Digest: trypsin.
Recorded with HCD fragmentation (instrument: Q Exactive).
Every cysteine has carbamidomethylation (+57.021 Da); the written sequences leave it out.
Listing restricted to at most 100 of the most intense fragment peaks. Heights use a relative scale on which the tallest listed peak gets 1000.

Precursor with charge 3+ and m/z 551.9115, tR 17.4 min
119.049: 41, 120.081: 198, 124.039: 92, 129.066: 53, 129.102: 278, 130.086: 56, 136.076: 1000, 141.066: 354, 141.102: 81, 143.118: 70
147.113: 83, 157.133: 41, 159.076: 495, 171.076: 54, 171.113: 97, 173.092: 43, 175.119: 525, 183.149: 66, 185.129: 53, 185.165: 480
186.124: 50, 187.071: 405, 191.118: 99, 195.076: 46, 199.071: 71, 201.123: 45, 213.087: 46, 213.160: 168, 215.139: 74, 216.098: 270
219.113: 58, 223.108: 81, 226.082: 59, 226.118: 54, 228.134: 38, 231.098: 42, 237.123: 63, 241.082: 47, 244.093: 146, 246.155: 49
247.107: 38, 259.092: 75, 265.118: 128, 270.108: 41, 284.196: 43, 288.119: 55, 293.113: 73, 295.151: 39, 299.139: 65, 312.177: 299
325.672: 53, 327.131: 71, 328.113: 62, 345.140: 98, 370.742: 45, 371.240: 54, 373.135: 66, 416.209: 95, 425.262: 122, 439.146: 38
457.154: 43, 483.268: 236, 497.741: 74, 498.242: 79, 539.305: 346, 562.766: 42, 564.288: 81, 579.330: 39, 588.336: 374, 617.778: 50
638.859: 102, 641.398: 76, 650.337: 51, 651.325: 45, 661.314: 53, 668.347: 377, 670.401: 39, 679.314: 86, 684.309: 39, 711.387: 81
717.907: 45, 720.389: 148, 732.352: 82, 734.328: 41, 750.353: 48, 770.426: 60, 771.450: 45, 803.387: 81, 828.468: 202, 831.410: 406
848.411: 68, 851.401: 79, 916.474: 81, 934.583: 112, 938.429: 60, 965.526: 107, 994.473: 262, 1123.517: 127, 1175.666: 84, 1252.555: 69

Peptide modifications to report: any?
Negative.

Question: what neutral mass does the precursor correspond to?
A neutral mass of 1652.713 Da follows from (m/z − 1.00728) × 3.

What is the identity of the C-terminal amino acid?
Arginine (R).

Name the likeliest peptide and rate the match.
{"GETNEEYYENIHR": 0.99}

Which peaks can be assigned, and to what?
136.076 [imm Y], 175.119 [y1], 159.076 [a2], 831.410 [y6], 187.071 [b2], 668.347 [y5], 539.305 [y4], 312.177 [y2], 216.098 [int TN], 994.473 [y7], 244.093 [int NE], 265.118 [int EY-CO], 1123.517 [y8], 425.262 [y3], 345.140 [int ETN], 416.209 [y6²⁺], 498.242 [y7²⁺ M+1], 259.092 [int EE], 497.741 [y7²⁺], 293.113 [int EY], 327.131 [int YY], 1252.555 [y9], 373.135 [int NEE], 299.139 [int YY-CO], 226.082 [int NE-H2O], 288.119 [b3], 325.672 [y5-H2O²⁺], 650.337 [y5-H2O], 617.778 [y9-H2O²⁺], 241.082 [int EE-H2O], 213.087 [int ET-H2O], 651.325 [y5-NH3], 231.098 [int ET], 734.328 [y11²⁺], 270.108 [b3-H2O], 295.151 [y2-NH3], 228.134 [int NI]

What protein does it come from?
S-inosyl-L-homocysteine hydrolase (MTH_1636, O27673, Methanothermobacter thermautotrophicus), residues 100 to 112.

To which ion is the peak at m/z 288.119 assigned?
m/z 288.119, ion b3, the first 3 residues (GET), charge 1+.

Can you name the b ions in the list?
b2 and b3.